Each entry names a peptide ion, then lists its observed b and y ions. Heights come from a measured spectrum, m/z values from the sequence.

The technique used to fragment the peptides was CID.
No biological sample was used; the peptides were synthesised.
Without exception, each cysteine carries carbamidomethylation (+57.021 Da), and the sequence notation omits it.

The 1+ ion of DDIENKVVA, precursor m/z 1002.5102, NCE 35
288.192 1 y3
344.145 2 b3
416.287 1 y4
473.188 3 b4
530.330 3 y5
587.231 9 b5
659.372 1 y6
715.326 20 b6
772.456 9 y7
814.394 100 b7
887.483 6 y8
913.463 80 b8

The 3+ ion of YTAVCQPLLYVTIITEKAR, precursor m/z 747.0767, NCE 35
246.156 1 y2
252.150 1 y4(2+)
265.118 3 b2
336.155 3 b3
359.216 2 y6(2+)
374.251 2 y3
435.224 6 b4
466.282 3 y8(2+)
503.294 4 y4
595.254 4 b5
597.348 6 y10(2+)
604.341 6 y5
710.432 14 y12(2+)
717.425 13 y6
723.313 17 b6
758.958 28 y13(2+)
820.366 4 b7
822.988 13 y14(2+)
830.509 6 y7
903.003 100 y15(2+)
931.557 4 y8
933.450 9 b8
988.056 21 y17(2+)
997.537 5 b17(2+)
1030.625 2 y9
1033.056 3 b18(2+)
1038.580 10 y18(2+)
1046.534 3 b9
1193.689 2 y10
1209.597 1 b10
1306.773 1 y11
1308.666 1 b11
1409.713 2 b12
1516.910 1 y13

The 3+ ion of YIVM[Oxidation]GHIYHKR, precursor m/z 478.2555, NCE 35
152.111 1 y2(2+)
175.119 12 y1
220.640 2 y3(2+)
277.155 18 b2
302.172 3 y4(2+)
303.214 8 y2
359.173 9 b6(2+)
376.223 5 b3
427.243 5 y6(2+)
440.273 11 y3
455.754 11 y7(2+)
497.247 5 b8(2+)
523.258 3 b4
529.272 21 y8(2+)
565.776 7 b9(2+)
578.806 100 y9(2+)
603.336 70 y4
629.824 10 b10(2+)
635.348 22 y10(2+)
716.420 3 y5
717.339 2 b6
830.423 1 b7
853.479 1 y6
910.501 1 y7
993.486 1 b8

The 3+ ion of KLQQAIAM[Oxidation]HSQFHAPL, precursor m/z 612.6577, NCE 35
219.129 1 y4(2+)
229.155 22 y2
242.186 1 b2
285.174 1 b5(2+)
300.192 3 y3
341.716 1 b6(2+)
370.245 1 b3
377.235 1 b7(2+)
400.208 1 y7(2+)
437.251 1 y4
468.738 1 y8(2+)
498.303 1 b4
519.282 5 b9(2+)
542.256 1 y9(2+)
562.798 3 b10(2+)
569.341 6 b5
577.774 1 y10(2+)
584.319 2 y5
626.827 1 b11(2+)
634.316 1 y11(2+)
669.835 1 y12(2+)
682.425 1 b6
700.361 3 b12(2+)
712.378 1 y6
753.462 1 b7
768.891 21 b13(2+)
797.893 4 y14(2+)
799.410 3 y7
804.409 100 b14(2+)
852.936 3 b15(2+)
854.435 8 y15(2+)
900.497 1 b8
936.469 1 y8
1037.556 1 b9
1083.504 1 y9
1124.588 1 b10
1154.541 1 y10
1252.647 1 b11
1267.625 1 y11
1399.715 1 b12

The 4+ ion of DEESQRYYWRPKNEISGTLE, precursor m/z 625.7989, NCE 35
245.077 8 b2
261.145 6 y2
362.192 1 y3
373.159 3 b6(2+)
374.119 4 b3
415.226 1 y11(3+)
419.214 1 y4
454.691 2 b7(2+)
461.151 3 b4
477.253 1 y12(3+)
504.229 3 b11(3+)
506.246 2 y5
531.607 2 y13(3+)
536.223 4 b8(2+)
544.285 4 y10(2+)
584.941 15 b13(3+)
585.962 3 y14(3+)
589.210 19 b5
619.330 2 y6
629.262 3 b9(2+)
637.995 4 y15(3+)
665.650 4 b15(3+)
680.681 4 y16(3+)
694.661 5 b16(3+)
707.313 31 b10(2+)
709.692 23 y17(3+)
713.668 5 b17(3+)
715.375 13 y12(2+)
745.311 2 b6
747.350 100 b18(3+)
752.706 94 y18(3+)
755.839 3 b11(2+)
795.721 5 y19(3+)
796.907 6 y13(2+)
819.887 3 b12(2+)
862.415 1 y8
878.439 4 y14(2+)
908.374 2 b7
941.429 7 b14(2+)
956.489 1 y15(2+)
990.510 4 y9
997.971 4 b15(2+)
1020.518 1 y16(2+)
1041.487 1 b16(2+)
1064.035 1 y17(2+)
1071.438 1 b8
1087.563 1 y10
1120.522 2 b18(2+)
1128.556 1 y18(2+)
1257.517 1 b9

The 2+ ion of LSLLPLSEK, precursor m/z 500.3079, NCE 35
147.113 1 y1
201.123 18 b2
238.639 1 y4(2+)
276.155 1 y2
287.166 2 y5(2+)
314.207 19 b3
343.708 1 y6(2+)
363.187 3 y3
400.250 11 y7(2+)
427.292 30 b4
443.766 21 y8(2+)
476.271 1 y4
524.344 1 b5
573.324 100 y5
637.428 2 b6
686.408 41 y6
724.460 1 b7
799.492 61 y7
853.503 1 b8
886.524 13 y8

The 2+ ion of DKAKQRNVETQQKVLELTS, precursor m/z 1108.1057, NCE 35
315.166 1 b3
320.182 1 y3
443.261 1 b4
449.224 1 y4
523.298 1 y9(2+)
535.291 1 b9(2+)
562.308 1 y5
571.320 2 b5
638.343 1 y11(2+)
649.844 1 b11(2+)
661.377 1 y6
713.873 6 b12(2+)
727.421 3 b6
777.921 10 b13(2+)
789.472 9 y7
827.455 28 b14(2+)
841.464 5 b7
883.997 33 b15(2+)
917.530 4 y8
940.532 19 b8
948.518 59 b16(2+)
951.026 6 y16(2+)
986.545 10 y17(2+)
1005.061 87 b17(2+)
1045.589 4 y9
1050.592 87 y18(2+)
1055.584 100 b18(2+)
1069.575 28 b9
1146.636 8 y10
1170.623 5 b10
1275.679 5 y11
1298.681 12 b11
1374.747 1 y12
1426.740 16 b12
1488.790 2 y13
1554.835 9 b13
1644.891 2 y14
1653.903 4 b14
1766.987 1 b15
1772.950 1 y15
1896.030 1 b16
1901.045 1 y16

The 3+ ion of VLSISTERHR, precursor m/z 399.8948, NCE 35
156.593 1 y2(2+)
175.119 1 y1
213.160 11 b2
234.643 1 y3(2+)
299.164 1 y4(2+)
300.192 1 b3
312.178 1 y2
349.688 1 y5(2+)
393.204 2 y6(2+)
413.276 1 b4
449.746 3 y7(2+)
468.279 1 y3
493.262 100 y8(2+)
500.308 1 b5
512.283 1 b9(2+)
549.804 9 y9(2+)
601.356 1 b6
730.398 1 b7

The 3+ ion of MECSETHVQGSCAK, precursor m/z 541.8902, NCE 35
218.150 1 y2
233.110 6 y4(2+)
261.090 10 b2
325.650 1 y6(2+)
375.184 1 y7(2+)
378.181 1 y3
421.121 5 b3
438.155 1 b7(2+)
443.714 2 y8(2+)
465.213 1 y4
487.689 1 b8(2+)
494.237 12 y9(2+)
508.153 1 b4
522.234 3 y5
551.718 1 b9(2+)
558.759 2 y10(2+)
602.275 20 y11(2+)
637.196 2 b5
650.293 4 y6
682.290 100 y12(2+)
703.760 1 b12(2+)
738.243 8 b6
739.279 2 b13(2+)
746.811 26 y13(2+)
749.361 2 y7
875.302 1 b7
886.420 1 y8
974.371 1 b8
987.468 1 y9
1102.429 1 b9
1116.510 1 y10
1203.542 1 y11
1246.483 1 b11

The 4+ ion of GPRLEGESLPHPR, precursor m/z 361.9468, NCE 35
136.589 1 y2(2+)
137.082 1 y3(3+)
155.081 4 b2
156.095 4 b3(2+)
169.433 2 y4(3+)
175.119 4 y1
205.119 3 y3(2+)
207.127 1 y5(3+)
212.637 8 b4(2+)
236.138 2 y6(3+)
253.645 39 y4(2+)
272.172 31 y2
277.158 44 b5(2+)
279.152 1 y7(3+)
298.159 24 y8(3+)
305.669 8 b6(2+)
310.187 9 y5(2+)
311.183 13 b3
341.174 5 y9(3+)
353.703 56 y6(2+)
370.190 7 b7(2+)
378.868 2 y10(3+)
409.231 41 y3
413.706 2 b8(2+)
418.225 9 y7(2+)
424.223 14 b12(3+)
424.267 14 b4
430.902 44 y11(3+)
446.735 100 y8(2+)
463.253 10 y12(3+)
470.248 3 b9(2+)
506.283 55 y4
511.257 7 y9(2+)
518.775 3 b10(2+)
553.309 22 b5
587.304 1 b11(2+)
610.331 4 b6
619.367 2 y5
706.399 4 y6
739.373 1 b7
826.405 1 b8
892.464 1 y8
939.489 1 b9

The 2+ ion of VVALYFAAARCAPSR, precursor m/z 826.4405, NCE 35
262.151 1 y2
270.181 6 b3
359.204 7 y3
383.265 6 b4
409.208 1 y7(2+)
430.241 5 y4
444.727 2 y8(2+)
480.246 2 y9(2+)
546.329 3 b5
553.780 4 y10(2+)
590.271 12 y5
611.824 1 b11(2+)
635.311 4 y11(2+)
647.342 1 b12(2+)
691.854 5 y12(2+)
693.397 3 b6
695.869 2 b13(2+)
727.372 9 y13(2+)
739.385 2 b14(2+)
746.373 3 y6
764.434 5 b7
817.410 100 y7
835.471 1 b8
888.447 4 y8
906.508 2 b9
959.484 4 y9
1062.609 10 b10
1106.552 4 y10
1222.640 6 b11
1269.616 2 y11
1293.677 15 b12
1382.700 1 y12
1390.730 1 b13
1453.737 1 y13
1477.762 9 b14
1552.805 1 y14

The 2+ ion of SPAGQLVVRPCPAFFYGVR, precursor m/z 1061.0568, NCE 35
313.151 1 b4
331.209 1 y3
441.209 4 b5
494.272 4 y4
503.296 1 b10(2+)
554.293 5 b6
558.768 1 y9(2+)
583.311 1 b11(2+)
607.295 1 y10(2+)
641.341 4 y5
653.362 8 b7
667.356 2 b13(2+)
685.345 3 y11(2+)
734.880 4 y12(2+)
740.890 2 b14(2+)
752.430 7 b8
784.414 7 y13(2+)
788.409 6 y6
814.424 2 b15(2+)
840.956 6 y14(2+)
859.446 2 y7
895.956 5 b16(2+)
904.985 3 y15(2+)
908.531 23 b9
924.467 5 b17(2+)
933.496 12 y16(2+)
956.499 13 y8
969.014 16 y17(2+)
974.001 4 b18(2+)
1005.584 5 b10
1017.541 12 y18(2+)
1116.530 4 y9
1165.615 7 b11
1213.582 100 y10
1262.667 1 b12
1333.704 8 b13
1369.683 4 y11
1468.752 4 y12
1480.773 13 b14
1627.841 12 b15
1680.904 1 y14
1790.905 8 b16
1847.926 4 b17
1865.984 1 y16
1946.995 25 b18